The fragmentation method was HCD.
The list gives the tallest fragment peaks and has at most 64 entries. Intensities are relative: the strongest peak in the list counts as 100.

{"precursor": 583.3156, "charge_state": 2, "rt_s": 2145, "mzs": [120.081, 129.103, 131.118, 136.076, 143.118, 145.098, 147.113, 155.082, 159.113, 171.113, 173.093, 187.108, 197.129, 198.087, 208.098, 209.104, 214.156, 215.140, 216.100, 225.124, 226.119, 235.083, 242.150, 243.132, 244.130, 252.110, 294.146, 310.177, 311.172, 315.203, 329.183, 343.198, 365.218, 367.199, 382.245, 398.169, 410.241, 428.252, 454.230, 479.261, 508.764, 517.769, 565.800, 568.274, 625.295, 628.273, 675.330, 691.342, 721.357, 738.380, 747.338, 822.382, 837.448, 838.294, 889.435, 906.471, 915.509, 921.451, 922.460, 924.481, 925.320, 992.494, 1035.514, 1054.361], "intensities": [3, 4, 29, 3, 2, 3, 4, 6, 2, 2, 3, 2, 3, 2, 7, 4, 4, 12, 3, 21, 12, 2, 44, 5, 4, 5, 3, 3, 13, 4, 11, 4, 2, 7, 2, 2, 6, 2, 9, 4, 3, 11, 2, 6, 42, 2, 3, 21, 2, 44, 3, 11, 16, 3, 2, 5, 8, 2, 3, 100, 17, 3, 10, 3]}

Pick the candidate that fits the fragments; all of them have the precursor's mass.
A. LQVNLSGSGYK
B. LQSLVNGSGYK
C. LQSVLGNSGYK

C, that is, LQSVLGNSGYK.

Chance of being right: 0.99
Assigned peaks: y(9)+ 924.481 | y(7)+ 738.380 | b(2)+ 242.150 | y(6)+ 625.295 | b(2)-NH3+ 225.124 | y(8)+ 837.448 | b(3)-H2O+ 311.172 | y(10)-H2O++ 517.769 | b(3)+ 329.183 | y(10)-NH3+ 1035.514 | y(4)+ 454.230 | y(3)+ 367.199 | b(4)-H2O+ 410.241 | y(5)+ 568.274 | y(9)-H2O+ 906.471 | y(1)+ 147.113 | y(1)-H2O+ 129.103 | a(2)+ 214.156 | y(2)+ 310.177 | internal QS 216.100 | imm(Y) 136.076 | y(7)-NH3+ 721.357 | internal SV-CO 159.113 | internal LG-CO 143.118 | internal LG 171.113 | b(4)+ 428.252 | internal SV 187.108 | internal QS-H2O 198.087